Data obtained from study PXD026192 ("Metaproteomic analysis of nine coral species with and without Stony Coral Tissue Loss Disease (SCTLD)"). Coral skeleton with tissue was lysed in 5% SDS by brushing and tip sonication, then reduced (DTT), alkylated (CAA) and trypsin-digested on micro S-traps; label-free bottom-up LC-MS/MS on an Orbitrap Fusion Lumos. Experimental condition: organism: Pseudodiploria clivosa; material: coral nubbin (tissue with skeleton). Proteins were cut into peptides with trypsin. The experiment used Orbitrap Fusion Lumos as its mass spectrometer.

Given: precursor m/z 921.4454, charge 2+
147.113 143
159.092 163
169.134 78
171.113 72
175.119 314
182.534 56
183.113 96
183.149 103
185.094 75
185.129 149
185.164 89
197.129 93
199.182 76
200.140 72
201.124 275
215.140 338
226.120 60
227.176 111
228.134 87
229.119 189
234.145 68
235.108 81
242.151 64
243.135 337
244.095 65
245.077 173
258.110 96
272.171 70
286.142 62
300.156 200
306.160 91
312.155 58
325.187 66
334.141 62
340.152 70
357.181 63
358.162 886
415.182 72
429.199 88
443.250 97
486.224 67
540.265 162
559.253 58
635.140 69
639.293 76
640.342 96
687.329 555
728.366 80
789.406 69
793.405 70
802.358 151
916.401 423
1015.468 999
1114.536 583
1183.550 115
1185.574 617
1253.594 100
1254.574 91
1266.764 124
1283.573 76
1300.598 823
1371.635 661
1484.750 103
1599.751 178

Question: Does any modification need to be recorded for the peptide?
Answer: No modification to report.

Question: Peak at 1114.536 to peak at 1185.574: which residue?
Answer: Gap: 71.038 | Match: alanine (A) | Residue mass: 71.037

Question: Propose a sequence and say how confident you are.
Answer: LEDLADAVVNDFAYMR (firm, 99%)

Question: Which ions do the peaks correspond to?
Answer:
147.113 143 ?
159.092 163 ?
169.134 78 ?
171.113 72 int(AV)
175.119 314 y1
182.534 56 ?
183.113 96 ?
183.149 103 ?
185.094 75 ?
185.129 149 int(LA)
185.164 89 ?
197.129 93 ?
199.182 76 ?
200.140 72 ?
201.124 275 int(DL-CO)
215.140 338 a2
226.120 60 ?
227.176 111 ?
228.134 87 ?
229.119 189 int(DL)
234.145 68 ?
235.108 81 int(AY)
242.151 64 ?
243.135 337 b2
244.095 65 ?
245.077 173 int(ED)
258.110 96 int(ADA)
272.171 70 ?
286.142 62 int(DAV)
300.156 200 int(DLA)
306.160 91 y2
312.155 58 ?
325.187 66 ?
334.141 62 int(DFA)
340.152 70 b3-H2O
357.181 63 ?
358.162 886 b3
415.182 72 int(DLAD)
429.199 88 int(EDLA)
443.250 97 ?
486.224 67 ?
540.265 162 y4
559.253 58 ?
635.140 69 ?
639.293 76 b6-H2O
640.342 96 ?
687.329 555 y5
728.366 80 ?
789.406 69 ?
793.405 70 ?
802.358 151 y6
916.401 423 y7
1015.468 999 y8
1114.536 583 y9
1183.550 115 ?
1185.574 617 y10
1253.594 100 ?
1254.574 91 ?
1266.764 124 ?
1283.573 76 y11-NH3
1300.598 823 y11
1371.635 661 y12
1484.750 103 ?
1599.751 178 y14

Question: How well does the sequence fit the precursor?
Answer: Calculated m/z 921.4406 implies an error of +5.3 ppm.

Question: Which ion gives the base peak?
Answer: m/z 1015.468 is y8: the last 8 residues (VNDFAYMR), charge 1+.